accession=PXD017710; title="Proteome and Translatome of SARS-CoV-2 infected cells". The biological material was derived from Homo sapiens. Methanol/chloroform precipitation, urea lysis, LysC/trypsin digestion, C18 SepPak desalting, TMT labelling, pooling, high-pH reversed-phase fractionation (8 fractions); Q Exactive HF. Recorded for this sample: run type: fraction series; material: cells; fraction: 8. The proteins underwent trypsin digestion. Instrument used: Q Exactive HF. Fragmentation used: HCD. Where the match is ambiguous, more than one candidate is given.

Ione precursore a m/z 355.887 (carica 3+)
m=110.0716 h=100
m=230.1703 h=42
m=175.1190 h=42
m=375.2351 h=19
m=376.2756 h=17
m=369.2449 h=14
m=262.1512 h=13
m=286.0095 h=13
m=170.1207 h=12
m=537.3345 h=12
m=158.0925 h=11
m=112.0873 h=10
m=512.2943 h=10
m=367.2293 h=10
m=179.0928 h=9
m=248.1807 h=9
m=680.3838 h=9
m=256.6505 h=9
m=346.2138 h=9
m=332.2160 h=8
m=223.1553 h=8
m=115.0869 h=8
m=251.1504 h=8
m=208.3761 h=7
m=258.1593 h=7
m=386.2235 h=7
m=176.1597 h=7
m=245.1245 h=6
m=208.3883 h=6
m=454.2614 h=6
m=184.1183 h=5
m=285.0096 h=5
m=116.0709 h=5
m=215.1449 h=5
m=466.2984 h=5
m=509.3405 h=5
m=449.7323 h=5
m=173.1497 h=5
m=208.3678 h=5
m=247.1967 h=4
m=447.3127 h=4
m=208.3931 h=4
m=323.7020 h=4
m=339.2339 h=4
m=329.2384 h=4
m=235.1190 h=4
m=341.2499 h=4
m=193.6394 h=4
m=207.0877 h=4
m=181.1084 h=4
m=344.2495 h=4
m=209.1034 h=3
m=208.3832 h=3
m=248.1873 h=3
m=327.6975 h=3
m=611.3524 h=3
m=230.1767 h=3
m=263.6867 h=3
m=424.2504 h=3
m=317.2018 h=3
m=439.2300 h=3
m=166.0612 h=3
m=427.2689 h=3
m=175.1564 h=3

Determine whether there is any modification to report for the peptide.
Yes: a TMT 6/10/11-plex tag on the N-terminus.

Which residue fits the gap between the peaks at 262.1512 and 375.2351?
The interval measures 113.0839 and matches leucine or isoleucine (L/I), residue mass 113.0841.

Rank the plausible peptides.
(tmt)-RPAHLSR
Assignment confidence: 99%

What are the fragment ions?
110.0716: imm H
112.0873: imm R-17
158.0925: y1-17
175.1190: y1
181.1084: internal AH-28
193.6394: b1^2+
209.1034: internal AH
223.1553: internal HL-28
230.1703: cleaved tag
245.1245: y2-17
251.1504: internal HL
256.6505: y4^2+
262.1512: y2
346.2138: b4^2+
375.2351: y3
466.2984: b2-17
512.2943: y4
537.3345: b3-17
680.3838: y6